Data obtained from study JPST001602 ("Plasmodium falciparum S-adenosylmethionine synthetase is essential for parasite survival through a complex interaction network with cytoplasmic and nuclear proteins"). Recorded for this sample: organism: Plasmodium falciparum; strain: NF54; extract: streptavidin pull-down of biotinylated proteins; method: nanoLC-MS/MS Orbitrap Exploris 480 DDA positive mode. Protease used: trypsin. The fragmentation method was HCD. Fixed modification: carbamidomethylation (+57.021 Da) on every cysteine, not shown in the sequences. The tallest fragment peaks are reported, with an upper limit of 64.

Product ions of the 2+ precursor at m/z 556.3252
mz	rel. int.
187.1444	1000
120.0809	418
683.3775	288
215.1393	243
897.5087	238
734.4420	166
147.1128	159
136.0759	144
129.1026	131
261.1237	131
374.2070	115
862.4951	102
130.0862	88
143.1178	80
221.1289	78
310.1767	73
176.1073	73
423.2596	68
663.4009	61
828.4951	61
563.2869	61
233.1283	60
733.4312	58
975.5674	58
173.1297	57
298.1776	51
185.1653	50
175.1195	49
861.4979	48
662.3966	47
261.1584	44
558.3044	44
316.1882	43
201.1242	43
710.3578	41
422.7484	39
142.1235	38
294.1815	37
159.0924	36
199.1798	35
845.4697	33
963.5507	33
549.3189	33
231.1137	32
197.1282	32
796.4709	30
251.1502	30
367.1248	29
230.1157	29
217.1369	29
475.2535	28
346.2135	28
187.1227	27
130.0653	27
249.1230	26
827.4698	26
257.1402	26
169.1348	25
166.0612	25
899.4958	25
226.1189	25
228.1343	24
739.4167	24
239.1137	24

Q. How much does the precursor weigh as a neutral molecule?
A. 1110.636 Da, found by subtracting 1.00728 from the m/z and multiplying the difference by 2.

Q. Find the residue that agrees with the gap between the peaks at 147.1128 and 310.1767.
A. Gap of 163.0639 observed, consistent with residue mass 163.0633 for tyrosine (Y).

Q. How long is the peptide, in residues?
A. Its length is 9 residues.

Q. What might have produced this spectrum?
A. TITLPYIYK, high, 99%

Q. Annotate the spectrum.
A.
y1-H2O+: 129.1026
y1-NH3+: 130.0862
immonium Y: 136.0759
y1+: 147.1128
a2+: 187.1444
b2-H2O+: 197.1282
b2+: 215.1393
internal-PY-CO: 233.1283
internal-PY: 261.1237
b3-H2O+: 298.1776
y2+: 310.1767
b3+: 316.1882
internal-LPY: 374.2070
y3+: 423.2596
internal-TLPY: 475.2535
y5+: 683.3775
y7+: 897.5087